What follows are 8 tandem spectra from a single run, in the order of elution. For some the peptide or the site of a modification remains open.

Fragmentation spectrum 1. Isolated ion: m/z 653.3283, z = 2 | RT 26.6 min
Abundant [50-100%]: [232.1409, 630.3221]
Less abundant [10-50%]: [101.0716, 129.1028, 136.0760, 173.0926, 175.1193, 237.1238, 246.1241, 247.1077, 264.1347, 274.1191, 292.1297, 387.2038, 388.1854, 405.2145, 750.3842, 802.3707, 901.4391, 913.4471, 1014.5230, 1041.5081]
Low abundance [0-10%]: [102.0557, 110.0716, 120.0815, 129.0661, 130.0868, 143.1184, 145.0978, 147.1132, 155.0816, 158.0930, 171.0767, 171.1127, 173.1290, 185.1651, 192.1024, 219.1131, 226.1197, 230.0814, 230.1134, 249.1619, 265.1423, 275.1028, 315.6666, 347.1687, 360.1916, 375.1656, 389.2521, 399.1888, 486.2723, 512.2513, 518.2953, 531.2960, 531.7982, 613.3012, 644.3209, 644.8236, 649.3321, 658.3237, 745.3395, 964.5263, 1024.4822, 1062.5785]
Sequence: QYLVGDP[+15.9949]GIDGR (75%); else other (25%)
What each peak is: 175.1193 y1 | 232.1409 y2 | 347.1687 y3 | 630.3221 y6 | 315.6666 y6²⁺ | 802.3707 y8 | 901.4391 y9 | 1014.5230 y10 | 292.1297 b2 | 405.2145 b3 | 158.0930 y1-NH3 | 613.3012 y6-NH3 | 274.1191 b2-H2O | 275.1028 b2-NH3 | 387.2038 b3-H2O | 388.1854 b3-NH3 | 486.2723 b4-H2O | 658.3237 b6-H2O | 101.0716 a1 | 264.1347 a2 | 644.3209 prec-H2O²⁺ | 143.1184 internal GI-CO | 171.0767 internal P[+15.9949]G | 171.1127 internal GI | 399.1888 internal DP[+15.9949]GI | 136.0760 immonium Y | 644.8236 prec-H2O²⁺ iso1

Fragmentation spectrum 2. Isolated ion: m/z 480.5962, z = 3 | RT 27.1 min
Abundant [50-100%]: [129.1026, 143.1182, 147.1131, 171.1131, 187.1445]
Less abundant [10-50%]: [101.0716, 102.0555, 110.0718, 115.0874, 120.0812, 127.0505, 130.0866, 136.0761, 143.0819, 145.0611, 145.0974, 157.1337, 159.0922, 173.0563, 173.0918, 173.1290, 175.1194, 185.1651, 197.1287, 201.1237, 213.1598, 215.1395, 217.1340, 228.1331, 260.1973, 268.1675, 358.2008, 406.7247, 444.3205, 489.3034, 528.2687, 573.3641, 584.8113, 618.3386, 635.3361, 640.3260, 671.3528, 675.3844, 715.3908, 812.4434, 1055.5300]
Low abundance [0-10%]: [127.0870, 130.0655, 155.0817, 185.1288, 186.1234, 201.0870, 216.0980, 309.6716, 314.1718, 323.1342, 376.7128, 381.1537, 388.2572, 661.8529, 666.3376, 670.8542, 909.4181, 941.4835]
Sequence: unassigned

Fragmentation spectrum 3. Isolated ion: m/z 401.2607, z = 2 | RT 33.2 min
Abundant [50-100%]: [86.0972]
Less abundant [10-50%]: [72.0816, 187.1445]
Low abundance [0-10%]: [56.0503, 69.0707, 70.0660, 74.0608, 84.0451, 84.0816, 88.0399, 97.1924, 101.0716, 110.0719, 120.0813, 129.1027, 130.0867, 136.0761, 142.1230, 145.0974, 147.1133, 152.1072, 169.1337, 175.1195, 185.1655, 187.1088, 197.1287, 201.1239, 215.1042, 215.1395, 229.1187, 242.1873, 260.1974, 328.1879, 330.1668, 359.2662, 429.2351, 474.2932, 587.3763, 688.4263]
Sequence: TLE[+14.0157]AILK (80%); else LSEVILK (5%); else other (15%)
More than one sequence is compatible with the scan.
What each peak is under the best match: 147.1133 y1 | 260.1974 y2 | 587.3763 y5 | 215.1395 b2 | 429.2351 b4 | 129.1027 y1-H2O | 130.0867 y1-NH3 | 242.1873 y2-H2O | 197.1287 b2-H2O | 74.0608 a1 | 187.1445 a2 | 187.1088 internal E[+14.0157]A-CO | 215.1042 internal E[+14.0157]A | 328.1879 internal LE[+14.0157]A | 84.0816 immonium K-NH3 | 86.0972 immonium L/I

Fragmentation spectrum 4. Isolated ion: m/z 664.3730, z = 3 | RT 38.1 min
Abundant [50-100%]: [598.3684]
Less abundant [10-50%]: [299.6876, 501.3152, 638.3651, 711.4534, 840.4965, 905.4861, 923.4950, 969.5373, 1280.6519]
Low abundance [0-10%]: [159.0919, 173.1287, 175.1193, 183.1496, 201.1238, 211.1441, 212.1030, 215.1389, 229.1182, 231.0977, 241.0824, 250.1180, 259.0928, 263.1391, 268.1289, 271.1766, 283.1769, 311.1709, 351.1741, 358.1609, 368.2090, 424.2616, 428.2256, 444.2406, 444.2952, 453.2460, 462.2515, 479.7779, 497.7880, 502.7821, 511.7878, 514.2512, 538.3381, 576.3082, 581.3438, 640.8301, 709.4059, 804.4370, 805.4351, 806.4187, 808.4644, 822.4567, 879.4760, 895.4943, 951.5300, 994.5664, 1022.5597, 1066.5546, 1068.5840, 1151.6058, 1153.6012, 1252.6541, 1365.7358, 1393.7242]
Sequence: unassigned

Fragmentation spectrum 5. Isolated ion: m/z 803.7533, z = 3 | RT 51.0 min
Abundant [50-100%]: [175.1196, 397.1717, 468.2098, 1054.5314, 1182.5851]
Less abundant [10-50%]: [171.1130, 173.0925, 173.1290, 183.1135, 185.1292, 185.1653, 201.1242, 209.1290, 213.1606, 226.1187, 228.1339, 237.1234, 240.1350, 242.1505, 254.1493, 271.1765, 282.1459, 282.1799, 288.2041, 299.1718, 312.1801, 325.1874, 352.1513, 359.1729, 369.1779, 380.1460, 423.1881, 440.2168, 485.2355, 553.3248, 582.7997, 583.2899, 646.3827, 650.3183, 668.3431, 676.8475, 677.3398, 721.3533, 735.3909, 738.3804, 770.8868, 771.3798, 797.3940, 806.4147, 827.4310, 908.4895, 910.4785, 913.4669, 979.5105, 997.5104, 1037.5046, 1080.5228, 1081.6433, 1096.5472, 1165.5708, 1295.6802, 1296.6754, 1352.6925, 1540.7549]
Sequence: [+57.0215]-QLDAVTAIGMGLQGSLEDQLHR (45%); else other (55%)
What each peak is: 175.1196 y1 | 312.1801 y2 | 553.3248 y4 | 668.3431 y5 | 797.3940 y6 | 910.4785 y7 | 997.5104 y8 | 1054.5314 y9 | 1182.5851 y10 | 1295.6802 y11 | 1352.6925 y12 | 676.8475 y12²⁺ | 1540.7549 y14 | 770.8868 y14²⁺ | 827.4310 y15²⁺ | 913.4669 y17²⁺ | 299.1718 b2 | 485.2355 b4 | 979.5105 y8-H2O | 1037.5046 y9-NH3 | 1165.5708 y10-NH3 | 582.7997 y10-H2O²⁺ | 583.2899 y10-NH3²⁺ | 282.1459 b2-NH3 | 397.1717 b3-NH3 | 468.2098 b4-NH3 | 738.3804 b7-H2O | 908.4895 b9-H2O | 1096.5472 b11-H2O | 271.1765 a2 | 171.1130 internal AV | 173.0925 internal TA | 173.1290 internal VT-CO | 183.1135 internal VT-H2O | 185.1292 internal AI | 201.1242 internal VT | 242.1505 internal LQ | 1296.6754 y11 iso1

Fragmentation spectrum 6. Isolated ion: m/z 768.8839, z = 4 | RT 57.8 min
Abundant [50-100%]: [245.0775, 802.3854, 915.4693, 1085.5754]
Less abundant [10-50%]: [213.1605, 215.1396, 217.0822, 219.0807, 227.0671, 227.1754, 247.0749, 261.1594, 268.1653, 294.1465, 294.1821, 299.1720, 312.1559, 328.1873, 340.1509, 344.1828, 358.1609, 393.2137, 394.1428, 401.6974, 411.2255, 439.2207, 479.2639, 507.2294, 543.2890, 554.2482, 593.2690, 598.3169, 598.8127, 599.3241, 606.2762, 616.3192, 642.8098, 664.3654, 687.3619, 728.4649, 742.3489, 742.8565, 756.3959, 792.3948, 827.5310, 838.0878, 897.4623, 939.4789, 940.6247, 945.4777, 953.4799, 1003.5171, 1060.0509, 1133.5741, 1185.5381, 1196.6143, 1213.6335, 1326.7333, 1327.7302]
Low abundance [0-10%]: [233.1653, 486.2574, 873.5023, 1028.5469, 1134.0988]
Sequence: EDLVDMFIVH[+57.0215]TMEEIQGLIDAHGQFK (25%); else EDLVDMFIVHTME[+57.0215]EIQGLIDAHGQFK (5%); else EDLVDMFIVHTMEE[+57.0215]IQGLIDAHGQFK (5%); else other (65%)
Same sequence; the site is what is uncertain.
What each peak is under the best match: 294.1821 y2 | 479.2639 y4 | 616.3192 y5 | 687.3619 y6 | 344.1828 y6²⁺ | 802.3854 y7 | 401.6974 y7²⁺ | 915.4693 y8 | 1028.5469 y9 | 1085.5754 y10 | 543.2890 y10²⁺ | 1213.6335 y11 | 245.0775 b2 | 358.1609 b3 | 897.4623 y8-H2O | 1196.6143 y11-NH3 | 598.3169 y11-H2O²⁺ | 598.8127 y11-NH3²⁺ | 227.0671 b2-H2O | 340.1509 b3-H2O | 439.2207 b4-H2O | 554.2482 b5-H2O | 217.0822 a2 | 213.1605 internal LV | 219.0807 internal DM-CO | 227.1754 internal LI | 233.1653 internal FI-CO | 247.0749 internal DM | 261.1594 internal FI | 299.1720 internal IQG | 328.1873 internal DLV | 394.1428 internal DMF | 507.2294 internal DMFI

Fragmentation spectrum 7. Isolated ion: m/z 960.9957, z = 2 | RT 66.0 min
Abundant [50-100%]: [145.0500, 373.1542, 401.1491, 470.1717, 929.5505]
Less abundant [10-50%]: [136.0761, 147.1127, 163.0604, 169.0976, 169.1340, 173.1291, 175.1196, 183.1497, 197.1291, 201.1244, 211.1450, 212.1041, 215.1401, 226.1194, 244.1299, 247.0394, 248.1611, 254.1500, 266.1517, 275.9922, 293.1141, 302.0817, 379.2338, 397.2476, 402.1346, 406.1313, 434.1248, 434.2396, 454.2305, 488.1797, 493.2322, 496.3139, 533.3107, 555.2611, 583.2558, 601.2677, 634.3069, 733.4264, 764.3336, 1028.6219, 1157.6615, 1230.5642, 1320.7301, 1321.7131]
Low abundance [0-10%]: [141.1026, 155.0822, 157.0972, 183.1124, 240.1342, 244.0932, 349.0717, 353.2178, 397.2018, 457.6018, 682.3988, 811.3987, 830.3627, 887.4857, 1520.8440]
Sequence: C[+39.9949]TGVSIYEVPVSLVWTK (70%); else other (30%)
What each peak is: 147.1127 y1 | 248.1611 y2 | 434.2396 y3 | 533.3107 y4 | 733.4264 y6 | 929.5505 y8 | 1028.6219 y9 | 1157.6615 y10 | 1320.7301 y11 | 1520.8440 y13 | 302.0817 b3 | 401.1491 b4 | 488.1797 b5 | 601.2677 b6 | 764.3336 b7 | 470.1717 b5-H2O | 583.2558 b6-H2O | 373.1542 a4 | 157.0972 internal GV | 169.1340 internal VP-CO | 173.1291 internal SI-CO | 183.1124 internal SI-H2O | 197.1291 internal VP | 201.1244 internal SI | 226.1194 internal GVS-H2O | 244.1299 internal GVS | 293.1141 internal YE | 397.2476 internal PVSL | 493.2322 internal SIYE | 496.3139 internal PVSLV | 682.3988 internal PVSLVW | 136.0761 immonium Y

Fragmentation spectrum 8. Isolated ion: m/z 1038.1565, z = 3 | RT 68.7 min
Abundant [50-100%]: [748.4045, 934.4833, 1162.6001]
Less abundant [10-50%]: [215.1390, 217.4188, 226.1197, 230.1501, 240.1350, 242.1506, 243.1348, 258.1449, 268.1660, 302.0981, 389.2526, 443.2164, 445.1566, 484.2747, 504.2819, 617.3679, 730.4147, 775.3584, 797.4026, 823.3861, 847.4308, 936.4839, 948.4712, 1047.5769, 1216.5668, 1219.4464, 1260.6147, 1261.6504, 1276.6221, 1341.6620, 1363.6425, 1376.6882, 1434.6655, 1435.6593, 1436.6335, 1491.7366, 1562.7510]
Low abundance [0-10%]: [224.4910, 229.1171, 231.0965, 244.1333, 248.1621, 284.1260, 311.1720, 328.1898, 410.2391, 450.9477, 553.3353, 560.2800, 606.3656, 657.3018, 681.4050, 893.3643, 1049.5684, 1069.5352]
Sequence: LEEAVDFHQFFADADDVDIWMLDTLR at M+1 (99%)
Residues whose order the peaks leave open: L1-E2, E3-A4, V5-D6, F7-F10, T24-R26
What each peak is: 389.2526 y3 | 504.2819 y4 | 617.3679 y5 | 748.4045 y6 | 934.4833 y7 | 1047.5769 y8 | 1162.6001 y9 | 1261.6504 y10 | 1376.6882 y11 | 1491.7366 y12 | 1562.7510 y13 | 243.1348 b2 | 443.2164 b4 | 657.3018 b6 | 1216.5668 b10 | 1363.6425 b11 | 1434.6655 b12 | 775.3584 b13²⁺ | 244.1333 y4-NH3²⁺ | 215.1390 a2 | 229.1171 internal DI | 302.0981 internal DAD | 328.1898 internal VDI | 445.1566 internal DDVD | 1435.6593 b12 iso1

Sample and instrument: Enzymatic digestion was performed using trypsin. The instrument used was Q Exactive HF.